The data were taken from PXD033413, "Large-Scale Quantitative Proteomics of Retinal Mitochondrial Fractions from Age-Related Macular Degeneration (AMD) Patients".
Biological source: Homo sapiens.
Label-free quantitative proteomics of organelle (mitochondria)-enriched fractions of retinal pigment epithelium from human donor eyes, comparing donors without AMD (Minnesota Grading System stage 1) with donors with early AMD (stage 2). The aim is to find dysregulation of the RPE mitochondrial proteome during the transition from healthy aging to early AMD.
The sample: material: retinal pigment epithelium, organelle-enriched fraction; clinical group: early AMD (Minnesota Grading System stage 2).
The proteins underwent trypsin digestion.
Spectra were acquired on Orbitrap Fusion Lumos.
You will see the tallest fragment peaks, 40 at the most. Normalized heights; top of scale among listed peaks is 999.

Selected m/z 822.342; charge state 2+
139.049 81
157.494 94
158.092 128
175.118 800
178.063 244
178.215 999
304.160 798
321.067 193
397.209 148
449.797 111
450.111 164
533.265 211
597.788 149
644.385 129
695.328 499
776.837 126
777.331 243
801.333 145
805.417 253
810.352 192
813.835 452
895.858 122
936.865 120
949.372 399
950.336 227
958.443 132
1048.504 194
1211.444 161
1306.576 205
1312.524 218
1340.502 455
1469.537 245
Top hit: C[Carbamidomethyl]C[Carbamidomethyl]EEVRDYVEER, probability 99%
Formula: C65H102N20O26S2
Monoisotopic mass: 1642.6716 Da
Explained intensity: 57%
Bonds covered: 7 of 11
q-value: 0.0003
Protein match: Guanine nucleotide-binding protein G(T) subunit gamma-T1 (GNGT1, P63211)
Position in protein: 36-47
Organism: Homo sapiens
Neutral mass: 1642.669 Da
Stretches of unproven order: V5-R6, Y8-E10
Peak annotations: {"158.092": "y(1)-NH3", "175.118": "y(1)", "304.160": "y(2)", "321.067": "b(2)", "450.111": "b(3)", "533.265": "y(8)^2", "597.788": "y(9)^2", "695.328": "y(5)", "810.352": "y(6)", "813.835": "p-NH3^2", "1048.504": "y(8)-NH3", "1306.576": "y(10)-NH3", "1312.524": "a(10)", "1340.502": "b(10)", "1469.537": "b(11)"}